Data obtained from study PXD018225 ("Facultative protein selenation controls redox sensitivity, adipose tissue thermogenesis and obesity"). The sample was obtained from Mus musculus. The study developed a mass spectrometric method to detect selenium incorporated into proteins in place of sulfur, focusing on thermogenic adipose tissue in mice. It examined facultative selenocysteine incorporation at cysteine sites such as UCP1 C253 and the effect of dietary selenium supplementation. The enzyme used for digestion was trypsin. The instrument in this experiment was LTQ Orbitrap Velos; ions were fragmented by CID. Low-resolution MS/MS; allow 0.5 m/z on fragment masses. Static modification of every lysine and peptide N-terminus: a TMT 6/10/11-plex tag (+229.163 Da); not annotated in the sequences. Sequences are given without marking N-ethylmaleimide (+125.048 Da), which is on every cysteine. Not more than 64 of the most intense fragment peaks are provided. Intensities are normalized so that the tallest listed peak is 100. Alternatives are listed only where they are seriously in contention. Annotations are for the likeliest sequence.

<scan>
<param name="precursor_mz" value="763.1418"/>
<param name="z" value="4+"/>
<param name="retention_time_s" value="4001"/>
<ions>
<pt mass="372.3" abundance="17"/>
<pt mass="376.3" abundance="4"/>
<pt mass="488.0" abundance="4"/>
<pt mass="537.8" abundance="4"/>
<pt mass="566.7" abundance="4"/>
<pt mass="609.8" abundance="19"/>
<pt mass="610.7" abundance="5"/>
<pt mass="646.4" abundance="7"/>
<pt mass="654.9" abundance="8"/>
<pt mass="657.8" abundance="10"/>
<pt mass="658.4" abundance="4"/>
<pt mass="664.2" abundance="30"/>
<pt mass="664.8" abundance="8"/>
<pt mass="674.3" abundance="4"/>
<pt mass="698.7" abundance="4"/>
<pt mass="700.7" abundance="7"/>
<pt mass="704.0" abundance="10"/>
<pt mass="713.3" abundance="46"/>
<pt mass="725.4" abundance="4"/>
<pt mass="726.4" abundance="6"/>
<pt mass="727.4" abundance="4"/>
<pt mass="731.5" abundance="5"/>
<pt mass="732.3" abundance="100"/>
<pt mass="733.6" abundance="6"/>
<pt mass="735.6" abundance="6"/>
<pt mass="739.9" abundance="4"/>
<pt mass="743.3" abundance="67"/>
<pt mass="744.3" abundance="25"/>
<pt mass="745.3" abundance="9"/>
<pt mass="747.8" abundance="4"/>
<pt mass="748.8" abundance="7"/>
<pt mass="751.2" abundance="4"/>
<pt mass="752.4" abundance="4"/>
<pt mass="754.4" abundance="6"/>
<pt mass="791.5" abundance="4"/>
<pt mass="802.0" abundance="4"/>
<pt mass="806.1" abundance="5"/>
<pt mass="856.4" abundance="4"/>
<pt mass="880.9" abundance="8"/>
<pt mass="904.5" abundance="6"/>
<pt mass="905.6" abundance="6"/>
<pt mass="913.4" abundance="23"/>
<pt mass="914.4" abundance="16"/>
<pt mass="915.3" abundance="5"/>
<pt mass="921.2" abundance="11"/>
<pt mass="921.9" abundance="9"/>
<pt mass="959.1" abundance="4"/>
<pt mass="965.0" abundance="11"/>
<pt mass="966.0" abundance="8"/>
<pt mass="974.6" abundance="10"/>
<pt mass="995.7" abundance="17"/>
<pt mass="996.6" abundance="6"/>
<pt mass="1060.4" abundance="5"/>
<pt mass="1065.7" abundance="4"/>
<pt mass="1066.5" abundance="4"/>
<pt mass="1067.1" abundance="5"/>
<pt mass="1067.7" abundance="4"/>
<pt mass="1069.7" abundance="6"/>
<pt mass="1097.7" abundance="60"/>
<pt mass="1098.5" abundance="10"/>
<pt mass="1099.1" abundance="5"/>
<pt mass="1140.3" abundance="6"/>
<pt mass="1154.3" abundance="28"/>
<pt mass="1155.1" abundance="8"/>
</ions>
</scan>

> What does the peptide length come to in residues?
Peptide length = 20 residues.

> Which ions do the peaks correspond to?
646.4: y4
856.4: y6 +IP
913.4: y7 +G
1060.4: y8 +F
609.8: b11^3
995.7: b12^2 +Y
713.3: b13^3 +F
1097.7: b14^2 +G
732.3: b14^3
921.2: b18^3
372.3: b3^2 or y5^2
743.3: y5 or b3
1154.3: y17^2 or b15^2
914.4: y7 iso1

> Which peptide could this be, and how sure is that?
{"RCEVNSKPISEYFGIPCENR": "very high"}